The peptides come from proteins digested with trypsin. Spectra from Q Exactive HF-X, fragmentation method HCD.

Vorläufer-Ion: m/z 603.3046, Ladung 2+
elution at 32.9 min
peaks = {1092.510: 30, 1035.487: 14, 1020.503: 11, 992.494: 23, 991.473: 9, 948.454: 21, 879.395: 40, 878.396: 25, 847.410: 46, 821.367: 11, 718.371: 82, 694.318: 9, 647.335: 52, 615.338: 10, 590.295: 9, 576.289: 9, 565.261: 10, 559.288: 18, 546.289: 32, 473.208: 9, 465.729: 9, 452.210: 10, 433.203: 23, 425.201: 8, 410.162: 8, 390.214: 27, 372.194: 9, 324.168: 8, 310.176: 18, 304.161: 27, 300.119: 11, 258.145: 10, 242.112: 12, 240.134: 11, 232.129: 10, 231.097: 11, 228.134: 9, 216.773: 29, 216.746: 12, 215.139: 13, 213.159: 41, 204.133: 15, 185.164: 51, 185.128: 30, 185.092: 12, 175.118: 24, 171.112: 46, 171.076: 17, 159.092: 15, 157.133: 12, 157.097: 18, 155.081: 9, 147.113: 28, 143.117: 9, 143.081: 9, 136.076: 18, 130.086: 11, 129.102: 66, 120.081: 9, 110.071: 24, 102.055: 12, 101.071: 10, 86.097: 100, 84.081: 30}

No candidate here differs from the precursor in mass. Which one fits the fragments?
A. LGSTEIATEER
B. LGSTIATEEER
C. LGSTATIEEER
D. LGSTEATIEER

Option D: LGSTEATIEER.

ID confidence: 99%
Assigned peaks: 175.12 y1; 304.16 y2; 433.20 y3; 546.29 y4; 647.34 y5; 324.17 y5(2+); 718.37 y6; 847.41 y7; 948.45 y8; 1035.49 y9; 1092.51 y10; 171.11 b2; 258.15 b3; 465.73 y8-H2O(2+); 240.13 b3-H2O; 143.12 a2; 86.10 immonium L/I; 102.06 immonium E